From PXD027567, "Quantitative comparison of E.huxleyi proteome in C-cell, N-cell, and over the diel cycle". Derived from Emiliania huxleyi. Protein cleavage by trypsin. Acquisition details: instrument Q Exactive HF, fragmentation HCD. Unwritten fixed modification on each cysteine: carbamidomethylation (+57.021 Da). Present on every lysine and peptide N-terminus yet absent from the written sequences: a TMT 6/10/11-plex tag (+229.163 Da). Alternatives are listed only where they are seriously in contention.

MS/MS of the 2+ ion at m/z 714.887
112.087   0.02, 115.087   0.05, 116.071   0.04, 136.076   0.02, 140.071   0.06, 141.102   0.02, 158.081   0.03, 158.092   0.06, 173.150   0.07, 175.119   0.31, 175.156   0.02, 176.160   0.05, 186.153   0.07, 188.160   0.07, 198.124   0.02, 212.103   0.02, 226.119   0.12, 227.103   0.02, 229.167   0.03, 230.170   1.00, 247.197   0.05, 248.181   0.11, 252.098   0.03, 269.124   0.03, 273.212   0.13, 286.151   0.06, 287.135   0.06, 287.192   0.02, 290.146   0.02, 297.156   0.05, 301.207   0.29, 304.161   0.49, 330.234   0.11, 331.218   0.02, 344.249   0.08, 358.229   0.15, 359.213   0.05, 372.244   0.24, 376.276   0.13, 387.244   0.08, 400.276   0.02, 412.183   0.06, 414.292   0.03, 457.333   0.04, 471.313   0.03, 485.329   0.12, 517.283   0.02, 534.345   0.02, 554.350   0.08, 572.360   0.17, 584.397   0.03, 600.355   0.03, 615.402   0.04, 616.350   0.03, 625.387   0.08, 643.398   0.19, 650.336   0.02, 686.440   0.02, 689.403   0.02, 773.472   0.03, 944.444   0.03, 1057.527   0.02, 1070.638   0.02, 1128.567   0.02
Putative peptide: AALSAAPQADER [99%]
Intensity explained: 69%
Cleavages seen: 7 of 11
Order taken from the database: A6-D10
Peak assignments:
| m/z | ion |
|---|---|
| 112.087 | Imm-R-17 |
| 158.092 | y1-17 |
| 175.119 | y1 |
| 198.124 | internal-PQ-28 |
| 226.119 | internal-PQ |
| 230.170 | intact tag |
| 273.212 | a1 |
| 286.151 | y2-18 |
| 287.135 | y2-17 |
| 297.156 | internal-APQ |
| 301.207 | b1 |
| 304.161 | y2 |
| 344.249 | a2 |
| 372.244 | b2 |
| 412.183 | internal-PQAD |
| 457.333 | a3 |
| 485.329 | b3 |
| 554.350 | b4-18 |
| 572.360 | b4 |
| 615.402 | a5 |
| 625.387 | b5-18 |
| 643.398 | b5 |
| 944.444 | y9 |
| 1057.527 | y10 |
| 1128.567 | y11 |